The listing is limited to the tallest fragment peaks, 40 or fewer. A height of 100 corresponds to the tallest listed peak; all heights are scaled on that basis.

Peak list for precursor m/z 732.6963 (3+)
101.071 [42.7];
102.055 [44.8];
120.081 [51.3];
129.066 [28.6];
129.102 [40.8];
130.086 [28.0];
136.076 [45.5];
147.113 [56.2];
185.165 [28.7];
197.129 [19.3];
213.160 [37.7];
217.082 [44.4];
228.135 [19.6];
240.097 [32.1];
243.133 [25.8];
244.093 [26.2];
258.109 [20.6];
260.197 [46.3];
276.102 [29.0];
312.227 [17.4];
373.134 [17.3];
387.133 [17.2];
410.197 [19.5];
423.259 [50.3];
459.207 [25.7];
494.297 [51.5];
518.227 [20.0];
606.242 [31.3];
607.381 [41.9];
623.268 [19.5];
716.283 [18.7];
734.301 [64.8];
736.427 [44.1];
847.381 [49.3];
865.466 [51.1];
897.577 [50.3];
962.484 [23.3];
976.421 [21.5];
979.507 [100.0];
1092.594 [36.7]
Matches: {"TDLEM[Oxidation]QIEQLNEELAYLK": 0.99}
Modified residues: oxidation on M5
Chemical formula: C95H154N22O35S
Monoisotopic mass: 2195.0668 Da
Precursor error: +0.1 ppm
Explained intensity: 79%
Bonds covered: 15 of 17
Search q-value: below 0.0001
Protein match: Keratin, type I cytoskeletal 15 (Krt15, Q61414)
Residues: 217-234
Species: Mus musculus
Observed mass: 2195.067 Da
Order not shown by the fragments: T1-D2, L3-E4
Fragment matches:
101.071 [42.7] "imm. Q";
102.055 [44.8] "imm. E";
120.081 [51.3] "unassigned";
129.066 [28.6] "unassigned";
129.102 [40.8] "y(1)-H2O";
130.086 [28.0] "y(1)-NH3";
136.076 [45.5] "imm. Y";
147.113 [56.2] "y(1)";
185.165 [28.7] "unassigned";
197.129 [19.3] "unassigned";
213.160 [37.7] "unassigned";
217.082 [44.4] "b(2)";
228.135 [19.6] "internal LN";
240.097 [32.1] "internal EQ-H2O";
243.133 [25.8] "internal LE";
244.093 [26.2] "internal NE";
258.109 [20.6] "internal EQ";
260.197 [46.3] "y(2)";
276.102 [29.0] "internal M[Oxidation]Q";
312.227 [17.4] "unassigned";
373.134 [17.3] "internal NEE";
387.133 [17.2] "unassigned";
410.197 [19.5] "unassigned";
423.259 [50.3] "y(3)";
459.207 [25.7] "b(4)";
494.297 [51.5] "y(4)";
518.227 [20.0] "internal LEM[Oxidation]Q";
606.242 [31.3] "b(5)";
607.381 [41.9] "y(5)";
623.268 [19.5] "unassigned";
716.283 [18.7] "unassigned";
734.301 [64.8] "b(6)";
736.427 [44.1] "y(6)";
847.381 [49.3] "b(7)";
865.466 [51.1] "y(7)";
897.577 [50.3] "unassigned";
962.484 [23.3] "y(8)-NH3";
976.421 [21.5] "b(8)";
979.507 [100.0] "y(8)";
1092.594 [36.7] "y(9)"

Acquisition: The sample is from Mus musculus. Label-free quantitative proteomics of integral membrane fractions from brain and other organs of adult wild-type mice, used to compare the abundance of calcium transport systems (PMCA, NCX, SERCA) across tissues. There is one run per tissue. Sample conditions: genotype: wild type; material: bladder; extract: integral membrane fraction (carbonate-extracted); time: adult. The sample was digested using trypsin.